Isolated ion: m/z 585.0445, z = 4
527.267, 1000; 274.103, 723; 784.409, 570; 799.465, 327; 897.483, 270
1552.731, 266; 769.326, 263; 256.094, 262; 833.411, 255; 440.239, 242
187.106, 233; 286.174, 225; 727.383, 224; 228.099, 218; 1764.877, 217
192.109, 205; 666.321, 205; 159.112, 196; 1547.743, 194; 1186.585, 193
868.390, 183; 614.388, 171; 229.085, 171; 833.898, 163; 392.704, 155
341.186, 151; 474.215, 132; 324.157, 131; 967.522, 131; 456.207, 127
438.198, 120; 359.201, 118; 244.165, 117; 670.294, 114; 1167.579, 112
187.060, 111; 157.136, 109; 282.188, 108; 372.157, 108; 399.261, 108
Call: N(+0.98)GTISVVLGGDHSMAIGSISGHAR [good, 95%]
Elemental formula: C97H161N31O34S
Mass error: -2.3 ppm
Protein: Arginase-1 (Arg1, P07824)
Position in protein: 90-113
Species: Rattus norvegicus
Measured neutral mass: 2336.149 Da
Order taken from the database: N1-T3, I4-S5, G9-H12, S13-A15, S18-I19, H22-R24
Marked peaks: 192.109 is y3²⁺, 440.239 is y4, 527.267 is y5, 727.383 is y7, 784.409 is y8, 392.704 is y8²⁺, 897.483 is y9, 1186.585 is y12, 1552.731 is y16, 833.411 is y17²⁺, 1764.877 is y18, 274.103 is b3, 474.215 is b5, 256.094 is b3-H2O, 456.207 is b5-H2O, 159.112 is internal-SV-CO, 187.106 is internal-SV, 286.174 is internal-SVV, 399.261 is internal-ISVV

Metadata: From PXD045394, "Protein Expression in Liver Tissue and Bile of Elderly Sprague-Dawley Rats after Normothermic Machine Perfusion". The sample originates from Rattus norvegicus. Protein digestion was performed with trypsin. Recorded on impact II.